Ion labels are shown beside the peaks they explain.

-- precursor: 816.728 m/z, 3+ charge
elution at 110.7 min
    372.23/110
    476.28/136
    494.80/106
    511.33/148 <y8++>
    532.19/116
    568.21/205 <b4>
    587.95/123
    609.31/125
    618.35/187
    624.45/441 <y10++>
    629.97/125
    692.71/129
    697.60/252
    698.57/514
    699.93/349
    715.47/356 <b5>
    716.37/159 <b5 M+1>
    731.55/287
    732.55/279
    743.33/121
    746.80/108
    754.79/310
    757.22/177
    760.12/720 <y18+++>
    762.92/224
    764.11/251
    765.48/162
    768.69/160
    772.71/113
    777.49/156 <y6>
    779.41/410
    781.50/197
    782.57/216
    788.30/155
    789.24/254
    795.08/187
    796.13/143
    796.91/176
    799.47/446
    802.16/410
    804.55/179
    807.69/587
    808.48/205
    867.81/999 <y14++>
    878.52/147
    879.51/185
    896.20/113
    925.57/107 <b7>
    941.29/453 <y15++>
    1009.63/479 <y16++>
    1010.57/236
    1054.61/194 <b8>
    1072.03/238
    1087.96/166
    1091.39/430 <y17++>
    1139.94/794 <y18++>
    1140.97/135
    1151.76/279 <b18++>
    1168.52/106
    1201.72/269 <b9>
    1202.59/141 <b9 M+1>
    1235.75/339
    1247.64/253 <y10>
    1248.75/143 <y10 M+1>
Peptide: (+57.02)-IPYHFPIEFPEEDNRTVC(+57.02)K
How sure: tentative, 60%

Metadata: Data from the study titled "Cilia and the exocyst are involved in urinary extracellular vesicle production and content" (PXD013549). Sample species: Canis lupus familiaris. The sample: strain: MDCK; material: extracellular vesicles from conditioned medium; medium: MEM with 5% exosome-depleted FBS; extract: ultracentrifugation pellet, tryptic digest. The digesting enzyme was trypsin. The mass spectrometer was LTQ Orbitrap Elite. Fragment m/z values are accurate only to about 0.5.